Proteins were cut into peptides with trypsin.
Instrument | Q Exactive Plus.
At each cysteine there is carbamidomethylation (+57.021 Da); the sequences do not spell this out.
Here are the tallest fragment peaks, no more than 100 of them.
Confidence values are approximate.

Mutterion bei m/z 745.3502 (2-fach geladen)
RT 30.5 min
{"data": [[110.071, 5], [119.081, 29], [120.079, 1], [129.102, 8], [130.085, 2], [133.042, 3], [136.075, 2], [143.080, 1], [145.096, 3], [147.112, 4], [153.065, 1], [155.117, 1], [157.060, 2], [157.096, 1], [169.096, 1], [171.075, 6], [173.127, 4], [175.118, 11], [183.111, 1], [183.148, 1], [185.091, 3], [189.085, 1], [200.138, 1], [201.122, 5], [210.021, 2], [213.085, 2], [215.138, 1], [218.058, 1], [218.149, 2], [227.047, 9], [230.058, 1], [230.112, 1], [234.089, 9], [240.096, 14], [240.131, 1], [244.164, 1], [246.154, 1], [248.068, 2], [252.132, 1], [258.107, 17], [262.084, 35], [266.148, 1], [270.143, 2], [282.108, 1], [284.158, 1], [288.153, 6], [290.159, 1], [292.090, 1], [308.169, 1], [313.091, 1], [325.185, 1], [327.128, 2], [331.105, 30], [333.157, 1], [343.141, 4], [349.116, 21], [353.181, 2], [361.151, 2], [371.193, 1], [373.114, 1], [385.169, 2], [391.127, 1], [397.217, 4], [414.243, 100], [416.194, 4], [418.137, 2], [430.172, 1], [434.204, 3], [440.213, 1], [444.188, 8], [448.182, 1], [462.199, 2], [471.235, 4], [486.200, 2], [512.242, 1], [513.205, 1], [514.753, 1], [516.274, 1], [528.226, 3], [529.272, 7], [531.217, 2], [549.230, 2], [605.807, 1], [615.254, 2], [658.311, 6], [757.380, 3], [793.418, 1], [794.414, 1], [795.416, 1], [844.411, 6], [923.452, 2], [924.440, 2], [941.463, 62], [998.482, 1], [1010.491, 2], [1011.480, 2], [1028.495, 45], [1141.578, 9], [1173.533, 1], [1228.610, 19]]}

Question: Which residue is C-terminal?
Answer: R (arginine).

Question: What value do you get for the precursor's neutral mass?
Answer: Taking the proton mass 1.00728 off the m/z and then multiplying by 2 gives 1488.686 Da.

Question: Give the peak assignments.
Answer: 175.118 y1 +R; 246.154 y2 +A; 414.243 y4 +PA; 529.272 y5 +D; 658.311 y6 +E; 757.380 y7 +V; 844.411 y8 +S; 941.463 y9 +P; 471.235 y9^2+; 1028.495 y10 +S; 514.753 y10^2+; 1141.578 y11 +I; 1228.610 y12 +S; 262.084 b2 +TC; 349.116 b3 +S; 462.199 b4 +I; 549.230 b5 +S; 397.217 y4-17; 512.242 y5-17; 923.452 y9-18; 924.440 y9-17; 1010.491 y10-18; 605.807 y12-18^2+; 331.105 b3-18; 444.188 b4-18; 531.217 b5-18; 234.089 a2; 434.204 a4; 143.080 internal AA; 157.096 internal SP-28; 169.096 internal PA; 173.127 internal SI-28; 183.111 internal SI-18; 185.091 internal SP; 201.122 internal SI; 213.085 internal DP; 230.058 internal CS-18; 240.131 internal PAA; 248.068 internal CS; 266.148 internal PSV-18; 270.143 internal SIS-18; 284.158 internal PSV; 288.153 internal SIS; 343.141 internal CSI-18; 361.151 internal CSI; 371.193 internal SPSV; 448.182 internal CSIS; 528.226 internal PSVED; 133.042 imm. C(cam)

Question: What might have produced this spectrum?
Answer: TCSISPSVEDPAAR
Certainty: high, 99%

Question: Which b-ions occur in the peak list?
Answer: b2, b3, b4 and b5.